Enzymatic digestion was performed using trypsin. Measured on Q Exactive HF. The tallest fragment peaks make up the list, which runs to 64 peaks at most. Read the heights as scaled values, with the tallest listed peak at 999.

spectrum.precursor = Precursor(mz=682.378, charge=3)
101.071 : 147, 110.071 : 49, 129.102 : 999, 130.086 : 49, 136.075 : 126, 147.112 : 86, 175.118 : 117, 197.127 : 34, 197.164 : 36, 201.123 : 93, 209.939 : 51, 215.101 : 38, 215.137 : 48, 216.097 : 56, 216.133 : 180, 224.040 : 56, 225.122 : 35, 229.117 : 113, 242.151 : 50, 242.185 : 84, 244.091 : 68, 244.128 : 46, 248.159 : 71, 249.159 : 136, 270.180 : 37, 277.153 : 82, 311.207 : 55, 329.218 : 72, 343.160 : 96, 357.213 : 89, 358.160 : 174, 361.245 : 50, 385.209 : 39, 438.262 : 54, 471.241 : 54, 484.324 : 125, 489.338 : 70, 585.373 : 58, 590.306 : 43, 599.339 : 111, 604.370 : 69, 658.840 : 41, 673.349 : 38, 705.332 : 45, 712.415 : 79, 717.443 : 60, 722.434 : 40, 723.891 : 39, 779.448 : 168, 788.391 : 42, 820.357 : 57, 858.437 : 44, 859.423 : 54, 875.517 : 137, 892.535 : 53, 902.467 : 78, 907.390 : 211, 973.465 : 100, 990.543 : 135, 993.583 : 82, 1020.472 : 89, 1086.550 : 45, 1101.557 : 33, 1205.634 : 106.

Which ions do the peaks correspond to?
{"101.071": "Q immonium", "129.102": "y1-H2O", "130.086": "y1-NH3", "147.112": "y1", "242.185": "b2", "248.159": "y2", "329.218": "a3", "357.213": "b3", "358.160": "int(DLE)", "361.245": "y3", "438.262": "y8^2", "471.241": "int(DLEI)", "489.338": "y4", "599.339": "b5", "604.370": "y5", "658.840": "y12-NH3^2", "712.415": "b6", "717.443": "y6", "723.891": "y13^2", "875.517": "y8", "902.467": "y16^2", "990.543": "y9", "1205.634": "y11"}

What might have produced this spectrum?
* LKDLEIQSQDGTLDKLTK (99%)
Likely interfering peptide: LYINADNEAAIR, 2+, precursor 681.85. Ions: y1 175.118, b2 277.153, y7 788.391, y8 859.423, y9 973.465, y10 1086.550